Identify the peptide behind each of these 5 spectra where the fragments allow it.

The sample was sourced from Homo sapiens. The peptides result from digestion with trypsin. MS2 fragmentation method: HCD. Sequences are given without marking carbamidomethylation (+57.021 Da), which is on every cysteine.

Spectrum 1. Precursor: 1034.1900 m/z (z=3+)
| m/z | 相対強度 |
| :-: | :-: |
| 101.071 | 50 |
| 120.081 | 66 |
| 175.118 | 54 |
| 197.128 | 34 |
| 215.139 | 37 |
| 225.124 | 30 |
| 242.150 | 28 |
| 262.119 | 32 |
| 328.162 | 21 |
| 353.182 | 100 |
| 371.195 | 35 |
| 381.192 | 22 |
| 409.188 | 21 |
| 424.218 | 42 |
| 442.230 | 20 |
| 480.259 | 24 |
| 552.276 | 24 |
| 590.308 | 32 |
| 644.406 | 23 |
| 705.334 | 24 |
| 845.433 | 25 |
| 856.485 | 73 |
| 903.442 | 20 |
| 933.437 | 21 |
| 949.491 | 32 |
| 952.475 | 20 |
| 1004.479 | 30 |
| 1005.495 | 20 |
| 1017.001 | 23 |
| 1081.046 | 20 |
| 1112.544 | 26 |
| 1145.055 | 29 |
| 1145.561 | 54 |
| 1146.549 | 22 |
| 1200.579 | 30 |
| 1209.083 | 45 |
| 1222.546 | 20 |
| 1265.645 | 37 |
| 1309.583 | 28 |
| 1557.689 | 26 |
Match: ELQAQLQEQQVQVEMDMSKPDLTAALR at M+1
Assignment confidence: 90%
Monoisotopic mass: 3098.5376 Da | Bond coverage: 9 of 26
Interpreted peaks:
| m/z | ion |
|---|---|
| 175.118 | y1 +R |
| 644.406 | y6 |
| 856.485 | y8 +PD |
| 952.475 | y17^2 |
| 1145.055 | y20^2 +EQQ |
| 1209.083 | y21^2 +Q |
| 1265.645 | y22^2 +L |
| 371.195 | b3 +ELQ |
| 442.230 | b4 +A |
| 1200.579 | y21-17^2 |
| 225.124 | b2-18 |
| 353.182 | b3-18 |
| 424.218 | b4-18 |
| 552.276 | b5-18 |
| 215.139 | a2 |
| 242.150 | int LQ |
| 328.162 | int QAQ |
| 101.071 | imm(Q) |
| 1145.561 | y20^2 iso1 |

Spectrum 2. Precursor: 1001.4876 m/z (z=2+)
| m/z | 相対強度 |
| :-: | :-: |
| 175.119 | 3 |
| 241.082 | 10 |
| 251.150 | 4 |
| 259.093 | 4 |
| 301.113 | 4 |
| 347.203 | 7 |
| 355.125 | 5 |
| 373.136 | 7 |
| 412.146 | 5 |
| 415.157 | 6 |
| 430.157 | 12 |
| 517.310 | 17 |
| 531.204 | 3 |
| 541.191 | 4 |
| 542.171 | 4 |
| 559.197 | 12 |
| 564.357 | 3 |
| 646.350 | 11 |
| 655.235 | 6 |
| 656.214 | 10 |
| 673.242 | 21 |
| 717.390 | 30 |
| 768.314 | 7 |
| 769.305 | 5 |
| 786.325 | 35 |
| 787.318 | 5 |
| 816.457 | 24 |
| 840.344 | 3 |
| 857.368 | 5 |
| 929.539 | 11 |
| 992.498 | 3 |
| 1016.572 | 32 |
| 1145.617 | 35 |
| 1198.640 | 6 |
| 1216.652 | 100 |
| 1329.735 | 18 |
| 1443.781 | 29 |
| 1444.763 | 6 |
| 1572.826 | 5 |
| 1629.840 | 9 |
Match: [+42.0106]-DTNGENIAESLVAEGLATR
Assignment confidence: 99%
Monoisotopic mass: 2000.9651 Da | Bond coverage: 15 of 18
Interpreted peaks:
| m/z | ion |
|---|---|
| 175.119 | y1 +R |
| 347.203 | y3 +AT |
| 517.310 | y5 +GL |
| 646.350 | y6 +E |
| 717.390 | y7 +A |
| 816.457 | y8 +V |
| 929.539 | y9 +L |
| 1016.572 | y10 +S |
| 1145.617 | y11 +E |
| 1216.652 | y12 +A |
| 1329.735 | y13 +I |
| 1443.781 | y14 +N |
| 1572.826 | y15 +E |
| 1629.840 | y16 +G |
| 259.093 | b2 +[+42.0106]-DT |
| 373.136 | b3 +N |
| 430.157 | b4 +G |
| 559.197 | b5 +E |
| 673.242 | b6 +N |
| 786.325 | b7 +I |
| 857.368 | b8 +A |
| 1198.640 | y12-18 |
| 241.082 | b2-18 |
| 355.125 | b3-18 |
| 412.146 | b4-18 |
| 541.191 | b5-18 |
| 542.171 | b5-17 |
| 655.235 | b6-18 |
| 656.214 | b6-17 |
| 768.314 | b7-18 |
| 769.305 | b7-17 |
| 840.344 | b8-17 |
| 531.204 | a5 |
| 301.113 | int NGE |
| 415.157 | int NGEN |

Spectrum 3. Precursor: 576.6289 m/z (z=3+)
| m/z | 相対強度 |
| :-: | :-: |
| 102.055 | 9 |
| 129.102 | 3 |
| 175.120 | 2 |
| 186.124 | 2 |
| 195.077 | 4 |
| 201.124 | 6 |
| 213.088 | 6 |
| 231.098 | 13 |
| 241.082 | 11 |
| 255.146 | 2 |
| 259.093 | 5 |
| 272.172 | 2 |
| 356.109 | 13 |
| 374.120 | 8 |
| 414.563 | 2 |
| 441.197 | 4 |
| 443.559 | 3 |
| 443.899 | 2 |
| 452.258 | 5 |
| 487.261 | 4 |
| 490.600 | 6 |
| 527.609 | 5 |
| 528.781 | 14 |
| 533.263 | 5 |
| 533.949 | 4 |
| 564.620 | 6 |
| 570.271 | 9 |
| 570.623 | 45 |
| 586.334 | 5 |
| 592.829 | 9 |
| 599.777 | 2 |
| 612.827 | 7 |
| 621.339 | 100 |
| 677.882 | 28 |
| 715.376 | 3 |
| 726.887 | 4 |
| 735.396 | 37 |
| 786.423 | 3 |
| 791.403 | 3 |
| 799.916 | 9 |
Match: EEDIGKNRAEVSQPR
Assignment confidence: 99%
Monoisotopic mass: 1726.8598 Da | Bond coverage: 11 of 14
Interpreted peaks:
| m/z | ion |
|---|---|
| 175.120 | y1 +R |
| 272.172 | y2 +P |
| 487.261 | y4 +SQ |
| 586.334 | y5 +V |
| 715.376 | y6 +E |
| 528.781 | y9^2 +NRA |
| 592.829 | y10^2 +K |
| 621.339 | y11^2 +G |
| 677.882 | y12^2 +I |
| 452.258 | y12^3 |
| 735.396 | y13^2 +D |
| 490.600 | y13^3 |
| 799.916 | y14^2 +E |
| 259.093 | b2 +EE |
| 374.120 | b3 +D |
| 255.146 | y2-17 |
| 612.827 | y11-17^2 |
| 726.887 | y13-17^2 |
| 791.403 | y14-17^2 |
| 241.082 | b2-18 |
| 356.109 | b3-18 |
| 102.055 | a1 |
| 231.098 | a2 |
| 570.623 | precursor-18^3 |
| 186.124 | int GK |

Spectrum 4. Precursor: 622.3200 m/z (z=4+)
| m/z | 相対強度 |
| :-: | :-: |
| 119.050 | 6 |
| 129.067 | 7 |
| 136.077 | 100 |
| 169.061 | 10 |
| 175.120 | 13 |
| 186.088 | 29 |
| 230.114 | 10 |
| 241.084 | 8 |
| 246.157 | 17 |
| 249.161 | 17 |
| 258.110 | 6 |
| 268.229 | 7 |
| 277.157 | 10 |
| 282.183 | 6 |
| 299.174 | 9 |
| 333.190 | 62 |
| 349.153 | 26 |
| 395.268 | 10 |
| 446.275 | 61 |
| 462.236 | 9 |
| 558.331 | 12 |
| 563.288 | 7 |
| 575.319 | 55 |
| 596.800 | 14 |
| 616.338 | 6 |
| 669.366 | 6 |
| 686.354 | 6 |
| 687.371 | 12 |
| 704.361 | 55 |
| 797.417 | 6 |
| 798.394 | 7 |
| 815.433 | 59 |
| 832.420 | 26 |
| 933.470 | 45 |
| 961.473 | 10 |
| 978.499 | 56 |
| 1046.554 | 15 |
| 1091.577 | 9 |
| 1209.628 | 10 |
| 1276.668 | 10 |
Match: APLLYEQYIGQ[+0.9840]YLTQEELSAR
Assignment confidence: 80%
Other candidates: APLLYEQYIGQYLTQEELSAR at M+1 (prob. 15%)
Either deamidation, or the instrument picked a heavier isotope.
Interpreted peaks (first sequence):
| m/z | ion |
|---|---|
| 175.120 | y1 +R |
| 246.157 | y2 +A |
| 333.190 | y3 +S |
| 446.275 | y4 +L |
| 575.319 | y5 +E |
| 704.361 | y6 +E |
| 832.420 | y7 +Q |
| 933.470 | y8 +T |
| 1046.554 | y9 +L |
| 1209.628 | y10 +Y |
| 282.183 | b3 +APL |
| 395.268 | b4 +L |
| 558.331 | b5 +Y |
| 687.371 | b6 +E |
| 815.433 | b7 +Q |
| 978.499 | b8 +Y |
| 1091.577 | b9 +I |
| 686.354 | y6-18 |
| 596.800 | y10-17^2 |
| 669.366 | b6-18 |
| 797.417 | b7-18 |
| 961.473 | b8-17 |
| 230.114 | int TQ |
| 249.161 | int LY-28 |
| 258.110 | int EQ |
| 277.157 | int LY |
| 462.236 | int QYIG |
| 616.338 | int PLLYE |
| 136.077 | imm(Y) |

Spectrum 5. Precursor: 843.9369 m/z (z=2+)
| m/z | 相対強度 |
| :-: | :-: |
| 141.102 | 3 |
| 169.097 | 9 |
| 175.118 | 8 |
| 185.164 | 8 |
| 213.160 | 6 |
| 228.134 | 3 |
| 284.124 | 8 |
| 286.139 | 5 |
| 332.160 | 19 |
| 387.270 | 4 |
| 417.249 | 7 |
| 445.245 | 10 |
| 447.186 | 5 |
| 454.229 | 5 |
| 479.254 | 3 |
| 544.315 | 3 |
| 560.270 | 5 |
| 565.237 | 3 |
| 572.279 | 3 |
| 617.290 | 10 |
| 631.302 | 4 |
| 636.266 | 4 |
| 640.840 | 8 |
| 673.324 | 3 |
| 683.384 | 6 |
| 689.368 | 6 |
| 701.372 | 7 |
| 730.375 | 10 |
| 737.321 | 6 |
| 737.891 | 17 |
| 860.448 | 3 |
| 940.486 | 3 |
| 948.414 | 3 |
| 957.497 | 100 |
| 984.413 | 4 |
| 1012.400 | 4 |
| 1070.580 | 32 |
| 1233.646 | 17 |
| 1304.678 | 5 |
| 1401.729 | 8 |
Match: VADPAYLPTQQ[+0.9840]DVLR
Assignment confidence: 50%
Other candidates: VADPAYLPTQ[+0.9840]QDVLR (prob. 50%)
Too few site-determining ions to place the modification firmly.
Interpreted peaks (first sequence):
| m/z | ion |
|---|---|
| 175.118 | y1 +R |
| 387.270 | y3 +VL |
| 860.448 | y7 |
| 957.497 | y8 +P |
| 479.254 | y8^2 |
| 1070.580 | y9 +L |
| 1233.646 | y10 +Y |
| 1304.678 | y11 +A |
| 1401.729 | y12 +P |
| 701.372 | y12^2 |
| 286.139 | b3 +VAD |
| 454.229 | b5 +PA |
| 617.290 | b6 +Y |
| 730.375 | b7 +L |
| 141.102 | int PA-28 |
| 169.097 | int PA |
| 185.164 | int VL-28 |
| 213.160 | int VL |
| 284.124 | int ADP |
| 332.160 | int PAY |
| 445.245 | int PAYL |
| 447.186 | int DPAY |